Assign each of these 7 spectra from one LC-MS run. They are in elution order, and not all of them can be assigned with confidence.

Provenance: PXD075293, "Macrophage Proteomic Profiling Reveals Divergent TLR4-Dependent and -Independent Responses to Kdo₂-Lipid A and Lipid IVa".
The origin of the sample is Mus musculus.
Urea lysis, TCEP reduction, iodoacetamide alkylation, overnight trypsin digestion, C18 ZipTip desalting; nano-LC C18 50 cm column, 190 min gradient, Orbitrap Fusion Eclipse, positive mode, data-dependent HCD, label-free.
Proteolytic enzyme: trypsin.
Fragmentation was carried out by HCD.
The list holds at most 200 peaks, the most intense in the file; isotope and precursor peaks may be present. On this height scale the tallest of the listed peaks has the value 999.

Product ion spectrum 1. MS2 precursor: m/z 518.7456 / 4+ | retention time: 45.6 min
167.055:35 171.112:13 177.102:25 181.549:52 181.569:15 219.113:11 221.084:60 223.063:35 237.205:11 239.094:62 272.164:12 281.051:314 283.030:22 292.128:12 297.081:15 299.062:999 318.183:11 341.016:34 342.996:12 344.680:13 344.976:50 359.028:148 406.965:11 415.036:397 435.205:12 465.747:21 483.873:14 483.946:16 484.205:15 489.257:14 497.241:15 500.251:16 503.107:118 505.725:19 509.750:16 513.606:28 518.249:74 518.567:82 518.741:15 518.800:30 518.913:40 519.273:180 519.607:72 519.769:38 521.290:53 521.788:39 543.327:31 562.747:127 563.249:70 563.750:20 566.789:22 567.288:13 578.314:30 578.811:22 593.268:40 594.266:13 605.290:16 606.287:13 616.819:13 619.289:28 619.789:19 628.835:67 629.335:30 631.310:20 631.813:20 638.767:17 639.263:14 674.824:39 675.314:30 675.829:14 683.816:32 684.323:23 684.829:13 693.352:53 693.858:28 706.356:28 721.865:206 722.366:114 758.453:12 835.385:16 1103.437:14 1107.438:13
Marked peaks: y4 at 435.205 | y6 at 593.268 | y7 at 706.356 | y8 at 835.385 | b9++ at 505.725 | b10++ at 562.747 | b11++ at 619.289 | b12++ at 683.816 | y7-H2O++ at 344.680 | y9-H2O++ at 465.747 | b10-NH3 at 1107.438 | p++++ at 518.741 | b10++ 13C at 563.249 | b10++ 13C2 at 563.750 | b11++ 13C at 619.789 | b12++ 13C at 684.323 | b12++ 13C2 at 684.829
Interpretation: TGVH(+57.02)HYSGNNIELGTAC(+57.02)GK 15%; alternatively TGVHH(+57.02)YSGNNIELGTAC(+57.02)GK 10%; alternatively (+57.02)-TGVHHYSGNNIELGTAC(+57.02)GK 10%
Same sequence; the site is what is uncertain.

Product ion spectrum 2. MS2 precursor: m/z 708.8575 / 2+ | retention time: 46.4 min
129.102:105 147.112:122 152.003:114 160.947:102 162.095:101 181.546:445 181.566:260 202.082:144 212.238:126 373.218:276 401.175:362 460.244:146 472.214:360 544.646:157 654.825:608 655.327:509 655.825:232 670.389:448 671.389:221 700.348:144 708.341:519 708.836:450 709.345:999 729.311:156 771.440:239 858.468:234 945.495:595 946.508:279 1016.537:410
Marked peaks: y3 at 373.218 | y4 at 460.244 | y6 at 670.389 | y7 at 771.440 | y8 at 858.468 | y9 at 945.495 | y10 at 1016.537 | b2 at 202.082 | b4 at 401.175 | b5 at 472.214 | b8-H2O at 729.311 | p-NH3++ at 700.348 | y6 13C at 671.389
Interpretation: (+57.02)-SGAQASSTPLSPTR 70%

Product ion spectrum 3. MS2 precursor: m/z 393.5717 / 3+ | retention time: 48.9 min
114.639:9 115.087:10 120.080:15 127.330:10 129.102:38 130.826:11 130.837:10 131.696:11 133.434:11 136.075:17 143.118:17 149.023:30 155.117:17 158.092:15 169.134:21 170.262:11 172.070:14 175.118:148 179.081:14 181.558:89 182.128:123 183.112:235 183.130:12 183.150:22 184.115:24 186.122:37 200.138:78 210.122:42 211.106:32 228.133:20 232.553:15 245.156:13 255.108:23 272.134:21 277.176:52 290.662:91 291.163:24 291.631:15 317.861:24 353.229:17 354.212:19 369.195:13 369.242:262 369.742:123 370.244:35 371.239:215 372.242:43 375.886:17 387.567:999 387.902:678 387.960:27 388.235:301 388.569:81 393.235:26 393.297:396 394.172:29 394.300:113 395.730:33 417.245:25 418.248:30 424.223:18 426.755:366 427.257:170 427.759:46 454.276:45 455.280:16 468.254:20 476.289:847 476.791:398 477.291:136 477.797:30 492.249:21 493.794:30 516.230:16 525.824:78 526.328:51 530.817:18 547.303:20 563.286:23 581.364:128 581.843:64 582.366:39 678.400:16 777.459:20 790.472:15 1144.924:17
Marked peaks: y1 at 175.118 | y3 at 371.239 | y3++ at 186.122 | y6++ at 369.242 | y7++ at 426.755 | y8++ at 476.289 | y8+++ at 317.861 | y9++ at 525.824 | b2 at 228.133 | y1-NH3 at 158.092 | y3-H2O at 353.229 | y3-NH3 at 354.212 | b2-H2O at 210.122 | b2-NH3 at 211.106 | b5-H2O++ at 290.662 | b7-H2O++ at 395.730 | b9-H2O++ at 493.794 | a2 at 200.138 | p-H2O+++ at 387.567 | internal-DR at 272.134 | internal-VDRP at 468.254 | b5-H2O++ 13C at 291.163 | y6++ 13C at 369.742 | y6++ 13C2 at 370.244 | y3 13C at 372.242 | p-H2O+++ 13C at 387.902 | p-H2O+++ 13C2 at 388.235 | p-H2O+++ 13C3 at 388.569 | y7++ 13C at 427.257 | y7++ 13C2 at 427.759 | y8++ 13C at 476.791 | y8++ 13C2 at 477.291 | y8++ 13C3 at 477.797 | y9++ 13C at 526.328
Interpretation: QVVDRPLPVR 99%
Calculated mass: 1177.6931 Da; Mass error: +0.1 ppm

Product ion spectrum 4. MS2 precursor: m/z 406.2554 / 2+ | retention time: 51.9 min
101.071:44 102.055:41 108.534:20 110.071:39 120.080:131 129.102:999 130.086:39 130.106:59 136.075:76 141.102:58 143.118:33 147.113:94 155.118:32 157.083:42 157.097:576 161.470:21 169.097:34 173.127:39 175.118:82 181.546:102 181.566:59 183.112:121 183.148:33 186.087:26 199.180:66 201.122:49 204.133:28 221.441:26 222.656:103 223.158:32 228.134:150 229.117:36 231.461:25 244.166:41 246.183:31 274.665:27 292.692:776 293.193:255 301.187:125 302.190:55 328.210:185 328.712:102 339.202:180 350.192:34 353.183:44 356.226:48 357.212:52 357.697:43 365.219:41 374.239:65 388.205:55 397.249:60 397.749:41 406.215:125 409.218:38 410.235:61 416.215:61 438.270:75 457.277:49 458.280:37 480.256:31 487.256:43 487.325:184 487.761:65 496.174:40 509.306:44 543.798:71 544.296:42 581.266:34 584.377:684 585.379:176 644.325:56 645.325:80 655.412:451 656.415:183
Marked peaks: y1 at 147.113 | y2 at 246.183 | y3 at 374.239 | y4 at 487.325 | y4++ at 244.166 | y5 at 584.377 | y5++ at 292.692 | y6 at 655.412 | y6++ at 328.210 | b2 at 157.097 | b3 at 228.134 | b5 at 438.270 | y1-NH3 at 130.086 | y3-H2O at 356.226 | y3-NH3 at 357.212 | a2 at 129.102 | p-H2O++ at 397.249 | internal-AP-CO at 141.102 | internal-AP at 169.097 | internal-PLQ at 339.202 | immonium Q at 101.071 | a2 13C at 130.106 | y5++ 13C at 293.193 | y6++ 13C at 328.712 | p-H2O++ 13C at 397.749 | y5 13C at 585.379 | y6 13C at 656.415
Interpretation: GVAPLQVK 99%
Calculated mass: 810.4963 Da; Mass error: -0.1 ppm

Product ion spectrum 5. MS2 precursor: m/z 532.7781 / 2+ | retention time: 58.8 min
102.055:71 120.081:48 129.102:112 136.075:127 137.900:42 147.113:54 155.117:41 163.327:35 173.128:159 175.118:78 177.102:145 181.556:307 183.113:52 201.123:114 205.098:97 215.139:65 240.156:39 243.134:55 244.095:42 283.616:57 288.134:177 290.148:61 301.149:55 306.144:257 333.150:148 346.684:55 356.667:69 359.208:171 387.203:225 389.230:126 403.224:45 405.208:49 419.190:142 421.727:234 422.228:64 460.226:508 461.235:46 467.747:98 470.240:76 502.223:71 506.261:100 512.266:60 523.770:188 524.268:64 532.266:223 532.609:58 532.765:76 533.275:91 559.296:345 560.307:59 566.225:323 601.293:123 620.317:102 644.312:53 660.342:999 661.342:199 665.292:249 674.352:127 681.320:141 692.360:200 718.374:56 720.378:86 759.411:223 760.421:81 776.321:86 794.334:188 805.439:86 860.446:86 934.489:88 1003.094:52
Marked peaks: y1 at 175.118 | y4 at 460.226 | y5 at 559.296 | y6 at 660.342 | y7 at 759.411 | y8 at 860.446 | b2 at 205.098 | b3 at 306.144 | b4 at 405.208 | b5 at 506.261 | y8-H2O++ at 421.727 | b3-H2O at 288.134 | b4-H2O at 387.203 | a2 at 177.102 | p-H2O++ at 523.770 | internal-TV-CO at 173.128 | internal-TV-H2O at 183.113 | internal-TV at 201.123 | immonium F at 120.081 | y8-H2O++ 13C at 422.228 | p-H2O++ 13C at 524.268 | y6 13C at 661.342 | y7 13C at 760.421
Interpretation: GFTVTVGNNR 99%
Calculated mass: 1063.5411 Da; Mass error: +0.6 ppm

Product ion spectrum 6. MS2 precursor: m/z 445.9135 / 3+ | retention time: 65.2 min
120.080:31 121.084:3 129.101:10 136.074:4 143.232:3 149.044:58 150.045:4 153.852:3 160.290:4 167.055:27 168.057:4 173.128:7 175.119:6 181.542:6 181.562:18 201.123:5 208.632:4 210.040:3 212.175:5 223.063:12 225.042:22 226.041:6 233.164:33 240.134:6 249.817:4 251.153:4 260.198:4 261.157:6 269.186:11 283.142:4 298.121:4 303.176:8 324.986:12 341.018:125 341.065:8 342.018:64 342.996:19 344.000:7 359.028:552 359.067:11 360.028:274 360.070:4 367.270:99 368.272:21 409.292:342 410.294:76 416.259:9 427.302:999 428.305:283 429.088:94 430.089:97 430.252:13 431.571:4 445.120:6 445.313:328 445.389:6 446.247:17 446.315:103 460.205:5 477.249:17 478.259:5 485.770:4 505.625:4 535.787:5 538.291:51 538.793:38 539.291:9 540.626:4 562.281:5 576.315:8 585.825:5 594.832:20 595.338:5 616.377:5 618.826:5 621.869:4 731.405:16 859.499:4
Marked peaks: y1 at 175.119 | y2 at 303.176 | y3 at 416.259 | y3++ at 208.632 | y5 at 616.377 | y6 at 731.405 | y7 at 859.499 | y7++ at 430.252 | y9++ at 538.291 | y10++ at 594.832 | b2 at 261.157 | y8-H2O++ at 485.770 | y10-H2O++ at 585.825 | a2 at 233.164 | immonium F at 120.080 | immonium F 13C at 121.084 | y9++ 13C at 538.793 | y9++ 13C2 at 539.291 | y10++ 13C at 595.338
Interpretation: FLSEKDSLLQR 90%
Calculated mass: 1334.7194 Da; Mass error: -0.6 ppm

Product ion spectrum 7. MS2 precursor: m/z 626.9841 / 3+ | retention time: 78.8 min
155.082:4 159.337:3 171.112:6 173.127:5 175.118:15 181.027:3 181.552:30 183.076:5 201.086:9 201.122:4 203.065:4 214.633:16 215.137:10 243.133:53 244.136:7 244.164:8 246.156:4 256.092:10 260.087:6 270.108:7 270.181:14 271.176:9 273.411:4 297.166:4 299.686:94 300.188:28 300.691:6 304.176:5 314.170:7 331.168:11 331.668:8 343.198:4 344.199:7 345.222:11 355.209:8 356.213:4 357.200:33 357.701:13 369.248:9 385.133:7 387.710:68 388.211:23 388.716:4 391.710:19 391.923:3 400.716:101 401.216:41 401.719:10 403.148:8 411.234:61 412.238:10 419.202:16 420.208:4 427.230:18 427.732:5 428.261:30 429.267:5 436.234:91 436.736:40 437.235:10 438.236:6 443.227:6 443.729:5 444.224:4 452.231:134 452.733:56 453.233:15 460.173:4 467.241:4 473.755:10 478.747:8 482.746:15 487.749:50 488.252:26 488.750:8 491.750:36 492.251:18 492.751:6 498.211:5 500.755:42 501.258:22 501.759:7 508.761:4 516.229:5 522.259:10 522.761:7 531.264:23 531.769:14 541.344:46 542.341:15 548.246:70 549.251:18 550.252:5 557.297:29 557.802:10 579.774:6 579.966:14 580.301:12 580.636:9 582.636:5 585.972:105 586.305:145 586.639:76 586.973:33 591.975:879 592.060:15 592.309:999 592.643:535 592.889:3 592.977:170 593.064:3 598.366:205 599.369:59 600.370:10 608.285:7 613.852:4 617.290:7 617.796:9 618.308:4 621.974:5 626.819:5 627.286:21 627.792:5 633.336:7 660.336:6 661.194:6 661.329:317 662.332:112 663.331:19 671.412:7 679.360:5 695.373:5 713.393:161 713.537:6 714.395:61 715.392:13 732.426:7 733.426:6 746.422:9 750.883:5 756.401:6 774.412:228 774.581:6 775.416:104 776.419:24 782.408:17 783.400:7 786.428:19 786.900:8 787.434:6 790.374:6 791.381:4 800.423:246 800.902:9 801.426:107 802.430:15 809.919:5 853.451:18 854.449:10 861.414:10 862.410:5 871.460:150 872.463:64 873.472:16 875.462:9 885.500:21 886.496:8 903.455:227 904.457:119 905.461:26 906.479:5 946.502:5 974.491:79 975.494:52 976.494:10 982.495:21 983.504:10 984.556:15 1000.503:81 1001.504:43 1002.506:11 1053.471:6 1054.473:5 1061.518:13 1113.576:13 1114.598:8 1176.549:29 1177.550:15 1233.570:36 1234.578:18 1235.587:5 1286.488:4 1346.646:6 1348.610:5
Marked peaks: nothing assigned
Interpretation: unidentified